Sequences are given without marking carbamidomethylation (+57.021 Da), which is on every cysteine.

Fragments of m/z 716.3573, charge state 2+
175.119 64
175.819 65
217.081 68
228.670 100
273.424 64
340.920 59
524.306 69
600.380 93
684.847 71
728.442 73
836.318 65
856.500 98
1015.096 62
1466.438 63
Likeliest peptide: TDTEEQQLQAIR (prob. 0.90)
Elemental formula: C58H98N18O24; Monoisotopic mass: 1430.7001 Da; Error: -0.1 ppm; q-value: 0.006; Observed mass: 1430.700 Da
Assigned peaks: y1 at 175.119, b2 at 217.081, y5 at 600.380, y6 at 728.442, y7 at 856.500

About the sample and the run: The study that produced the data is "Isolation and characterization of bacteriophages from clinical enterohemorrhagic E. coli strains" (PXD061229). Recorded for this sample: organism: Escherichia phage; strain: phi296; material: CsCl-purified phage particles; shiga toxin gene: absent. The protease used was trypsin. Setup: Orbitrap Fusion Lumos, HCD.